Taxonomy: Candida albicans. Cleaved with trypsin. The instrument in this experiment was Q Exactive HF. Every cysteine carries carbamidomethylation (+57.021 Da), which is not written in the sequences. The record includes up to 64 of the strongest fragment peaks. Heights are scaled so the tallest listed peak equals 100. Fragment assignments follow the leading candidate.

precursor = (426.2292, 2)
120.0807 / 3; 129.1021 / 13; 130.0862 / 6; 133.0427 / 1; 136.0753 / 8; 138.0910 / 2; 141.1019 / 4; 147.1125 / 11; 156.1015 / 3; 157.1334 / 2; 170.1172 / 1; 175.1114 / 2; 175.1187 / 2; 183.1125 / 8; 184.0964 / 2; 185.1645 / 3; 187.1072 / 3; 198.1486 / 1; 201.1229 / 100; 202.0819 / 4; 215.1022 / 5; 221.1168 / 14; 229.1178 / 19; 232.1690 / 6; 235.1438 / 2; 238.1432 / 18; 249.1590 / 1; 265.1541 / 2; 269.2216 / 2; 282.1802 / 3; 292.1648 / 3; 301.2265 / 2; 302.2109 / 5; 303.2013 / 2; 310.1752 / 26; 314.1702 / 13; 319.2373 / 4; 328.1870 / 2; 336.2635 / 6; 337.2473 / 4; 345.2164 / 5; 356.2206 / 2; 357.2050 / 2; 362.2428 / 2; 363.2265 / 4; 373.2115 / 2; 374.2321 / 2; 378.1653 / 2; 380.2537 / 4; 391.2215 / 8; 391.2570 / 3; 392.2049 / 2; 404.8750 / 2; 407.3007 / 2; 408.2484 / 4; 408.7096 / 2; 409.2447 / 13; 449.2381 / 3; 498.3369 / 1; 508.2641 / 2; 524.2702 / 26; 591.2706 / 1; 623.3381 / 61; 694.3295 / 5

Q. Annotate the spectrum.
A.
- 147.1125: y1+
- 310.1752: y2+
- 409.2447: y3+
- 524.2702: y4+
- 623.3381: y5+
- 229.1178: b2+
- 328.1870: b3+
- 129.1021: y1-H2O+
- 130.0862: y1-NH3+
- 292.1648: y2-H2O+
- 201.1229: a2+
- 187.1072: int VD-CO
- 215.1022: int VD
- 314.1702: int VDV
- 378.1653: int DVY
- 136.0753: immonium Y

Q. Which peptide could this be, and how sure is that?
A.
  DLVDVYK, probability 99%

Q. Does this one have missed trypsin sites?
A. Missed cleavages: none.